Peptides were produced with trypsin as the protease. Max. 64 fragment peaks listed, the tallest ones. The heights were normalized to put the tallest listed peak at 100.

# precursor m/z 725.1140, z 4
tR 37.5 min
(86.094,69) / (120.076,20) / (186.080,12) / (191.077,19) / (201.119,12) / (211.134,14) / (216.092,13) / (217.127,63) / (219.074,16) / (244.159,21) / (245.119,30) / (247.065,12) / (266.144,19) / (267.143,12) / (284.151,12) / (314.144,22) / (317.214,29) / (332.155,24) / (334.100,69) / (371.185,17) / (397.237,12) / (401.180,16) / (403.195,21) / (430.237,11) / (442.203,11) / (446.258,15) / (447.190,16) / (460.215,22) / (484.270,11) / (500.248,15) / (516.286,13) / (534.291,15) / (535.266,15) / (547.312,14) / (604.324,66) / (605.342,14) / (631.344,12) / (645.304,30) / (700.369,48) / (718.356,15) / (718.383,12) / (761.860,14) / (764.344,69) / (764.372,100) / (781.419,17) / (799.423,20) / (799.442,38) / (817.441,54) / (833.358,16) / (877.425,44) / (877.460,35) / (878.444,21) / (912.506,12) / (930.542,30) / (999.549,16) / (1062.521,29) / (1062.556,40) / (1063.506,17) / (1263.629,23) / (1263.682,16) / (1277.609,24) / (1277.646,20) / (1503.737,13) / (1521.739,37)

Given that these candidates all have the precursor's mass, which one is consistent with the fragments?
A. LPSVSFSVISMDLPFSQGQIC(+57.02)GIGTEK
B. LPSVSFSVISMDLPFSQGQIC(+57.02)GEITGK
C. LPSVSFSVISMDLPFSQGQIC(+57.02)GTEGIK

Option C: LPSVSFSVISMDLPFSQGQIC(+57.02)GTEGIK. Matches among the b and y ions: 14 for A, 14 for B and 16 for C.

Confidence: 0.98
Peak assignments:
86.094  immonium L/I
201.119  internal IS
314.144  internal QGQ
317.214  y3
332.155  internal PFS
334.100  internal SMD
371.185  internal PSVS
397.237  b4
401.180  internal SQGQ
430.237  y8-H2O++
446.258  y4
447.190  internal ISMD
460.215  internal PFSQ
484.270  b5
547.312  y5
604.324  y6
631.344  b6
645.304  internal PFSQGQ
700.369  b7-H2O
718.383  b7
764.372  y7
799.442  b8-H2O
817.441  b8
877.460  y8
912.506  b9-H2O
930.542  b9
999.549  b10-H2O
1062.521  y10
1263.629  b12
1277.609  y12
1503.737  y14-H2O
1521.739  y14